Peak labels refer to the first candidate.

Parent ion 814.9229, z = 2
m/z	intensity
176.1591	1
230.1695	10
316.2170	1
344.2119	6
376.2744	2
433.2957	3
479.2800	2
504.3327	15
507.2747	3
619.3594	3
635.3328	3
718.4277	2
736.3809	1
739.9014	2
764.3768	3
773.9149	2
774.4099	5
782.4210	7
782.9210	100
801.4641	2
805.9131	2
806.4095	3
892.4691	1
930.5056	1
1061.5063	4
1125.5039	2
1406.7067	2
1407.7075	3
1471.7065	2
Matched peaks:
230.17 → tag ion
316.22 → a1
344.21 → b1
376.27 → y1
433.30 → y2
479.28 → a2
504.33 → y3
507.27 → b2
619.36 → y4
635.33 → b3
718.43 → y5
736.38 → a4
764.38 → b4
782.92 → p-CH4SO++
801.46 → y6-CH4SO
805.91 → p-H2O++
806.41 → p-NH3++
930.51 → y7-CH4SO
1061.51 → b7-CH4SO
1125.50 → b7
Proposed peptide: [TMT6plex]-NYQEM[Oxidation]VDAGK[TMT6plex]
Probability correct: 99%
Modified residues: a TMT 6/10/11-plex tag on the N-terminus, oxidation on M5 and a TMT 6/10/11-plex tag on K10; Theoretical neutral mass: 1627.8282 Da; Mass error: +1.9 ppm; Intensity explained: 87%; Bonds covered: 9 of 9; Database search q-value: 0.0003

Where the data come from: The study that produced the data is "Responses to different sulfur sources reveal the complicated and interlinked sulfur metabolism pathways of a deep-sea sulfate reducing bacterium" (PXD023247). Sample: Oceanidesulfovibrio marinus. Sample conditions: run type: fraction series; strain: CS1; material: cells. Digestion enzyme: trypsin. The peptide ions were fragmented by HCD; the mass spectrometer was Q Exactive Plus.